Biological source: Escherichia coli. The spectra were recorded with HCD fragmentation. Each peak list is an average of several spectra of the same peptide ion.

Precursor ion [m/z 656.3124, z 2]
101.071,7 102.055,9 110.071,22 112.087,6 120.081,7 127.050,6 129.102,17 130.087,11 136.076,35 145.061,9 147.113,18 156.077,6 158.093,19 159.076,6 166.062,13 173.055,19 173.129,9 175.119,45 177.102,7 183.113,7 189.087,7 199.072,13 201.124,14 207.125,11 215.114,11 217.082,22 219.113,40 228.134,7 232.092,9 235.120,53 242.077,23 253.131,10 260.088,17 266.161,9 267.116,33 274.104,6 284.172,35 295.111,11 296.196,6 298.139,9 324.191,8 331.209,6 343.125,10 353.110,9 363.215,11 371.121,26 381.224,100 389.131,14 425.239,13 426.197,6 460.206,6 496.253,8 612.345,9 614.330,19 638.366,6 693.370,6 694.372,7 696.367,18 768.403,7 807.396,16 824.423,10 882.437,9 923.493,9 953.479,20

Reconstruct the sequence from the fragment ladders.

A neutral mass of 1310.610 Da follows from the precursor at m/z 656.3124 with charge 2+.

y series, C-terminal end first, starting from the mass of water plus a proton (19.018):
y1 147.113: +128.095 = K
y2 284.172: +137.059 = H
y3 381.224: +97.052 = P
y4 496.253: +115.029 = D
y6 696.367: +200.114 = a gap consistent with L/I + S, or T + V
y7 824.423: +128.056 = Q
y8 923.493: +99.070 = V
MH+ exceeds the last y ion by 388.12, corresponding to an open gap

From a start of one proton (1.007), the b ions read from the N-terminal end:
b2 173.055: +172.048 = a gap consistent with D + G
b3 260.088: +87.033 = S
b4 389.131: +129.043 = E

So far the sequence reads [172.048 Da]SEVQ[200.114 Da]DPHK, with masses in place of the unread parts.

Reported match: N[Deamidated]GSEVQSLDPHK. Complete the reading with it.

Gap 172.048 -> N[Deamidated]G (172.048)
Gap 200.114 -> SL (200.116)
Whole peptide: calculated 1310.610 Da, measured 1310.610.

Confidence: 99%
Fragment ions:
101.071,imm Q
102.055,imm E
110.071,imm H
129.102,y1-H2O
130.087,y1-NH3
145.061,a2
147.113,y1
173.055,b2
232.092,a3
242.077,b3-H2O
260.088,b3
266.161,y2-H2O
274.104,internal GSE
284.172,y2
363.215,y3-H2O
371.121,b4-H2O
381.224,y3
389.131,b4
496.253,y4
696.367,y6
807.396,y7-NH3
824.423,y7
923.493,y8